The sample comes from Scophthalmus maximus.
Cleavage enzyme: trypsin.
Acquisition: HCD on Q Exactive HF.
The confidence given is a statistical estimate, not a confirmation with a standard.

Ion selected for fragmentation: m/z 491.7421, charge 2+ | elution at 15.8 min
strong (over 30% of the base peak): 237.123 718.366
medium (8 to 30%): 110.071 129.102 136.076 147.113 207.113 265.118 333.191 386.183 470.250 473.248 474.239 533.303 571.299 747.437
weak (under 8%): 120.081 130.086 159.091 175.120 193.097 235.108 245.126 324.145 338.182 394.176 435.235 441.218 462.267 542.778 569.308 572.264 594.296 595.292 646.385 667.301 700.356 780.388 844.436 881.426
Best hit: TYFTHWK (confidence 0.99)
Modified residues: none
Calculated mass: 981.4709 Da
Precursor mass error: -1.2 ppm
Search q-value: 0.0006
Protein match: Alpha-type globin isoform 2 (SMAX5B_020868, A0A2U9CRB9)
Location: 43-49
Neutral mass: 981.470 Da
Order not fixed by the main ion series: none
What each peak is:
- 147.11: y1
- 333.19: y2
- 470.25: y3
- 571.30: y4
- 718.37: y5
- 881.43: y6
- 441.22: y6(2+)
- 265.12: b2
- 129.10: y1-H2O
- 130.09: y1-NH3
- 700.36: y5-H2O
- 394.18: b3-H2O
- 237.12: a2
- 324.15: int HW
- 386.18: int FTH
- 572.26: int FTHW
- 110.07: imm H
- 120.08: imm F
- 136.08: imm Y
- 159.09: imm W
Probable second peptide in the scan: YATLATVSR/2 at m/z 491.27, with y1 175.12, b2 235.11, y4 462.27, y5 533.30, y6 646.39, y7 747.44